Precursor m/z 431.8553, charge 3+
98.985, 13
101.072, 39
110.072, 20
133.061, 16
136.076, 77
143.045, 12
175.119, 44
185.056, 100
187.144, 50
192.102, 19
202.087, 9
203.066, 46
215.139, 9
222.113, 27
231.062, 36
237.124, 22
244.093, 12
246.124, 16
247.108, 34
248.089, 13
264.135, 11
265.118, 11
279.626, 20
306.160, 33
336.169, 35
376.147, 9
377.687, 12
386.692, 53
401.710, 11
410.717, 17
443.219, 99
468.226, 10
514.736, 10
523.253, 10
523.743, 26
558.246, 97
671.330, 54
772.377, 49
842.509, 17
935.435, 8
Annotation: 443.219 [y3], 558.246 [y4], 136.076 [imm. Y], 671.330 [y5], 386.692 [y6++], 187.144 [int(TL-CO)], 772.377 [y6], 203.066 [a2], 175.119 [y1], 101.072 [imm. Q], 231.062 [b2], 336.169 [y5++], 247.108 [int(YT-H2O)], 306.160 [y2], 222.113 [y3++], 523.743 [y8-NH3++], 237.124 [int(YT-CO)], 279.626 [y4++], 110.072 [imm. H], 244.093 [int(DQ)], 377.687 [y6-H2O++], 265.118 [int(YT)], 523.253 [y8-H2O++], 468.226 [y7++], 215.139 [int(TL)], 935.435 [y7]
Possible sequences:
1. DDQYTLDHMR - 99%
Mods: none; Molecular formula: C53H80N16O20S; Theoretical neutral mass: 1292.5456 Da; Mass error: -1.1 ppm; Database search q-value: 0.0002; Precursor neutral mass: 1292.544 Da; Order taken from the database: none

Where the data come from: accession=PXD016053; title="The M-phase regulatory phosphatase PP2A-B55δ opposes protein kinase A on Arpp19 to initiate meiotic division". Species sampled: Xenopus laevis. Protease used: trypsin. The measurements were made on Q Exactive Plus.